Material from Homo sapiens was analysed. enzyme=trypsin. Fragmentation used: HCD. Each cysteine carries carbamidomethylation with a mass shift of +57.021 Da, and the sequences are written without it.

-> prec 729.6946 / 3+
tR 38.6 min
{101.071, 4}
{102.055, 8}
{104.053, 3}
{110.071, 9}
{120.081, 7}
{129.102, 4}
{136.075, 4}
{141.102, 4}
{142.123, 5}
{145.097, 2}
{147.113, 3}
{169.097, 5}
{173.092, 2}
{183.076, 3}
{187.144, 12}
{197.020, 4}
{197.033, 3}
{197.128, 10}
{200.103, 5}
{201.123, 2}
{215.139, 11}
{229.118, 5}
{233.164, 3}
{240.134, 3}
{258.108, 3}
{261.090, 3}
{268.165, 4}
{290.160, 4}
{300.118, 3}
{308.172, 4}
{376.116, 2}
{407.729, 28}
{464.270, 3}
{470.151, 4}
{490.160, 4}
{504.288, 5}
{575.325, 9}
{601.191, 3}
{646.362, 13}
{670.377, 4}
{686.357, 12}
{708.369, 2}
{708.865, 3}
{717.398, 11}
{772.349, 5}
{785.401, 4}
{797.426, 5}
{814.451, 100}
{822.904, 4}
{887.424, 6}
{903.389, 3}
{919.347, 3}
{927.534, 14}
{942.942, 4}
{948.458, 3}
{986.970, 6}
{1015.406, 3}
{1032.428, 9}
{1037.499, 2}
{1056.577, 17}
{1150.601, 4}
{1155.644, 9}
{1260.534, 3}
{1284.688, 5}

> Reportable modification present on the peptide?
No, none to report.

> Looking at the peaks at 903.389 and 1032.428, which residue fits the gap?
Measured gap 129.039 versus residue mass 129.043: a match to glutamate (E).

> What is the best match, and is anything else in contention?
1) ITAQENDMEVELPAAANSRK - confident, 99%

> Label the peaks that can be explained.
814.451 -> y_8, 407.729 -> y_8++, 1056.577 -> y_10, 927.534 -> y_9, 646.362 -> y_6, 187.144 -> a_2, 717.398 -> y_7, 215.139 -> b_2, 197.128 -> b_2-H2O, 1032.428 -> b_9, 575.325 -> y_5, 1155.644 -> y_11, 102.055 -> imm(E), 887.424 -> y_16++, 986.970 -> y_18++, 797.426 -> y_8-NH3, 200.103 -> int. AQ, 1284.688 -> y_12, 772.349 -> b_7, 169.097 -> int. PA, 504.288 -> y_4, 229.118 -> int. EV, 101.071 -> imm(Q), 268.165 -> b_3-H2O, 942.942 -> y_17-NH3++, 822.904 -> y_15++, 141.102 -> int. PA-CO, 129.102 -> y_1-H2O, 490.160 -> int. ENDM, 1015.406 -> b_9-NH3, 104.053 -> imm(M), 464.270 -> y_9++, 240.134 -> int. PAA, 258.108 -> int. QE, 147.113 -> y_1, 1260.534 -> b_11, 903.389 -> b_8, 261.090 -> int. ME, 708.865 -> y_13++ isotope, 376.116 -> int. DME, 1037.499 -> y_19++, 708.369 -> y_13++, 173.092 -> int. TA, 145.097 -> int. TA-CO, 201.123 -> int. EV-CO

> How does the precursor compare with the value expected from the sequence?
The theoretical m/z is 729.6952, which gives an error of -0.8 ppm.

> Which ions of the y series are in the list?
y1, y4, y5, y6, y7, y8, y9, y10, y11, y12, y13, y15, y16, y18 and y19.

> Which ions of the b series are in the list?
b2, b7, b8, b9 and b11.

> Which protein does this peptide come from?
Kinesin-like protein KIF2C (KIF2C, Q99661), residues 122 to 141.